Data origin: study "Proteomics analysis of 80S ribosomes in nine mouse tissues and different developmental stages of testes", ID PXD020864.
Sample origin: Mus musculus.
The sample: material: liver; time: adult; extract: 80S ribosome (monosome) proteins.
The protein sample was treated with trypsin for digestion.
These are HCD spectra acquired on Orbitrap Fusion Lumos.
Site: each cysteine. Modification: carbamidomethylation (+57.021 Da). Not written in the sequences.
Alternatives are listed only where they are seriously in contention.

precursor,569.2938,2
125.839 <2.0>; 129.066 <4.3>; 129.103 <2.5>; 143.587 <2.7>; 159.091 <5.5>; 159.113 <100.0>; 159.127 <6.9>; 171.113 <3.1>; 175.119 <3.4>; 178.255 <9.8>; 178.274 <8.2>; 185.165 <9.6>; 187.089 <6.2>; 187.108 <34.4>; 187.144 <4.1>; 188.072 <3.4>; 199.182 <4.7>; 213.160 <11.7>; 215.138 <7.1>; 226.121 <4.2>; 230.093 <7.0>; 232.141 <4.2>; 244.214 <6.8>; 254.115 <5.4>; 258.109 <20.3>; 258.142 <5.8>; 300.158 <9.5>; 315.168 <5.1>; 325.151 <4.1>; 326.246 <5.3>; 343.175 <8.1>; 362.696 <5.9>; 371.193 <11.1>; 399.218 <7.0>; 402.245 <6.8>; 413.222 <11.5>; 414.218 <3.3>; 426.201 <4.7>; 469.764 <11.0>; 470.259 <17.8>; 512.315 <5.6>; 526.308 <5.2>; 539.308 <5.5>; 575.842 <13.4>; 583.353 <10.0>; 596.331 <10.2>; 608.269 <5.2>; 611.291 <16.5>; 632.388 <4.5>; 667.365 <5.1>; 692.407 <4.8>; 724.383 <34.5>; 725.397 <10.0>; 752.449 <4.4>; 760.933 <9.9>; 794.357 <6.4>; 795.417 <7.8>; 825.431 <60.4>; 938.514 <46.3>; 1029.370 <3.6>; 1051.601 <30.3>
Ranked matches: {"[+43.0058]-WLAIPDHSR": "toss-up, 40%"}
Precursor neutral mass: 1136.573 Da
Peak assignments: 175.119 = y1, 611.291 = y5, 724.383 = y6, 362.696 = y6++, 795.417 = y7, 230.093 = b1, 343.175 = b2, 414.218 = b3, 159.091 = imm(W)